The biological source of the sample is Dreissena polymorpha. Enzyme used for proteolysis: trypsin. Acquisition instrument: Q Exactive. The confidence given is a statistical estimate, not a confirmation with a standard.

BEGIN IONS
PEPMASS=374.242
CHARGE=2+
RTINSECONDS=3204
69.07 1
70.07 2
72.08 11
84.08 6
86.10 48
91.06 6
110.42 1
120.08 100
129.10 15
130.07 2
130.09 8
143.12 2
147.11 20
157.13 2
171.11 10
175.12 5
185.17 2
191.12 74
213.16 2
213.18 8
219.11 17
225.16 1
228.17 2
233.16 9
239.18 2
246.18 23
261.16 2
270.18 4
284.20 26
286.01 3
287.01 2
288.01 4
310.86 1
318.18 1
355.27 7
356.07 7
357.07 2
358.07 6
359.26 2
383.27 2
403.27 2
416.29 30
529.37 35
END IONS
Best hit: AFIGLVK (98%)
Modified residues: none; Chemical formula: C37H62N8O8; Observed mass: 746.469 Da; Order taken from the database: A1-F2
Marked peaks:
72.08 → Imm-V
84.08 → Imm-K-NH3
86.10 → Imm-L/I
120.08 → Imm-F
129.10 → y1-H2O
130.09 → y1-NH3
143.12 → internal IG-CO
147.11 → y1
171.11 → internal IG
185.17 → internal LV-CO
191.12 → a2
213.16 → internal LV
219.11 → b2
228.17 → y2-H2O
233.16 → internal FI-CO
246.18 → y2
261.16 → internal FI
270.18 → internal GLV
284.20 → internal IGL
318.18 → internal FIG
359.26 → y3
383.27 → internal IGLV
416.29 → y4
529.37 → y5